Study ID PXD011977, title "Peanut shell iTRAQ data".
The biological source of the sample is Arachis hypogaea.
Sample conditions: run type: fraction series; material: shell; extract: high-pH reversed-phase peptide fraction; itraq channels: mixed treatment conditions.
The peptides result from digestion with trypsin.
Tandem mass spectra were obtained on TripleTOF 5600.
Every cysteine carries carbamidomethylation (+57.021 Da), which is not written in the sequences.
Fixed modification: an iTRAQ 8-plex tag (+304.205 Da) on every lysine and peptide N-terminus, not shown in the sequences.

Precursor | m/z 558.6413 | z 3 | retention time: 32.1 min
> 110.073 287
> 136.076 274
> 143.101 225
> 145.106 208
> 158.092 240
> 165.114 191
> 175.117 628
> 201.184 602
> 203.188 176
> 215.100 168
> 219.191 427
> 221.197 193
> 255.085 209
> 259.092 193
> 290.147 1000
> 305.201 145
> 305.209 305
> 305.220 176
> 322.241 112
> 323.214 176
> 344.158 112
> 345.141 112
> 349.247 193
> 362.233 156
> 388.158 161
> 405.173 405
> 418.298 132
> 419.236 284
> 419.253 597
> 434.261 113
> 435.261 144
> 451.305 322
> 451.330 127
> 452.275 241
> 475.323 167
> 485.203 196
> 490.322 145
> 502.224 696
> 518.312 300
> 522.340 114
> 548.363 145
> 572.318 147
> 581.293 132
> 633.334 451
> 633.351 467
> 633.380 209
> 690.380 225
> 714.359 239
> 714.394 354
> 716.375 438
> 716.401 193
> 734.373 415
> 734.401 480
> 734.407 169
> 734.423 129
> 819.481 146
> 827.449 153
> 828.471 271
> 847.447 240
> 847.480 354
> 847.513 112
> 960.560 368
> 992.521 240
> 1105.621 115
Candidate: NVDTLIVIPN(deam)DR, probability 0.98
Modifications: deamidation on N10 | Chemical formula: C66[13C]7H124N19[15N]O24 | Explained intensity: 46% | Bond coverage: 10 of 11 | Measured neutral mass: 1672.902 Da
Peaks accounted for:
290.147,y2
502.224,y4
175.117,y1
419.253,b1
734.401,b4
633.351,b3
716.375,b4-18
405.173,y3
960.560,b6
847.480,b5
714.394,y6
305.209,whole tag
518.312,b2
419.236,y11(3+)
158.092,y1-17
485.203,y4-17
215.100,internal-VD
827.449,y7
819.481,a5
490.322,a2